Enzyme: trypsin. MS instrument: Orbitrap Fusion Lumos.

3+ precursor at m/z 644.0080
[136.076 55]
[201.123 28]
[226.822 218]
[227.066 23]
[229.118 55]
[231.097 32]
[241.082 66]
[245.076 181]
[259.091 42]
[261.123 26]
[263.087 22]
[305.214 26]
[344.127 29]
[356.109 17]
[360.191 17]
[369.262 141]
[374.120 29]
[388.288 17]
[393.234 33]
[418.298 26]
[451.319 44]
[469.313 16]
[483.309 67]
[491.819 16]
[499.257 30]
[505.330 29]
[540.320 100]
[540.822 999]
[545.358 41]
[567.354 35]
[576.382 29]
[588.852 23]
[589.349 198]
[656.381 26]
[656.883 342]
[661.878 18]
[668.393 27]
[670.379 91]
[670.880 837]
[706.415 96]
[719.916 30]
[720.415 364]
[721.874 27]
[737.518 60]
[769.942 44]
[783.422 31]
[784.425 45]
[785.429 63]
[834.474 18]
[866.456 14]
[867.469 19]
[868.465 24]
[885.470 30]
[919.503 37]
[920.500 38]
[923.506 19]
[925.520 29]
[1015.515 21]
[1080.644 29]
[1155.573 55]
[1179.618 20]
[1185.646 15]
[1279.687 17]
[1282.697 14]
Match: [+304.2071]-K[+304.2071]PMDPYVVEED [high]
Calculated mass: 1929.0051 Da | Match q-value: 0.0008 | Stretches of unproven order: P2-M3, E10-D11
Peaks accounted for: 136.076 immonium Y, 201.123 int(VE-CO), 229.118 int(VE), 231.097 int(EE-CO), 241.082 int(EE-H2O), 245.076 y2-H2O, 259.091 int(EE), 261.123 int(PY), 263.087 y2, 305.214 cleaved tag, 344.127 int(PMD), 360.191 int(PYV), 369.262 b1(2+), 374.120 y3-H2O, 483.309 b3(2+), 540.822 b4(2+), 589.349 b5(2+), 661.878 b6-H2O(2+), 670.880 b6(2+), 720.415 b7(2+), 737.518 b1, 769.942 b8(2+), 834.474 b9(2+), 1080.644 b4